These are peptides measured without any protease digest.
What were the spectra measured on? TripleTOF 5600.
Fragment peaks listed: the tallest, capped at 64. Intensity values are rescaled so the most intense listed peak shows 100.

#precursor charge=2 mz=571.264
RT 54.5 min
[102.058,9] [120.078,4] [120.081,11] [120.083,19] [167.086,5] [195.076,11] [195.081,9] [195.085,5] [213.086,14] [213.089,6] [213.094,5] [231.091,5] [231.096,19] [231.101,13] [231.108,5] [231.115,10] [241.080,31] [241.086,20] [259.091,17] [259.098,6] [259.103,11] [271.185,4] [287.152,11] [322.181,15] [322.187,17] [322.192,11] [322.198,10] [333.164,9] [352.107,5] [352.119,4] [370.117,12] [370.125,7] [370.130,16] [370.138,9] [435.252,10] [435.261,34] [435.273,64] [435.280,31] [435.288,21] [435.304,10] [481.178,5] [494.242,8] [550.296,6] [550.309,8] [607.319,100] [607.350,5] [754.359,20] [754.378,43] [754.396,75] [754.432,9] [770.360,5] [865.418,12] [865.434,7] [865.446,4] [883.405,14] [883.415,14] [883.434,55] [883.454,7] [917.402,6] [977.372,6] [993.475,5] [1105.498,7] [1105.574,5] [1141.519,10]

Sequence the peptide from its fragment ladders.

The precursor appears at m/z 571.264 with charge 2+; its neutral mass is 1140.513 Da.

Series: y; read from: C-terminus; start: water plus a proton (19.018):
y? 435.273: +416.255 = a stretch of undetermined residues
y? 550.296: +115.023 = D
y? 607.319: +57.023 = G
y? 754.396: +147.077 = F
y? 883.434: +129.038 = E
Spacing between the final y ion and MH+: 258.09 = a mass that would fit E + E

These singly charged ions give only part of the sequence: <258.09>EFGD<416.255>.

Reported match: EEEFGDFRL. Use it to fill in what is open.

258.09: EE, 258.085 by calculation
416.255: FRL, 416.254 by calculation
The peptide's calculated mass is 1140.509 Da.

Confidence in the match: confident
Marked peaks: 120.081: imm F, 231.096: a2, 241.080: b2-H2O, 259.091: b2, 370.125: b3-H2O, 435.273: y3, 550.296: y4, 607.319: y5, 754.396: y6, 865.418: y7-H2O, 883.434: y7, 1141.519: parent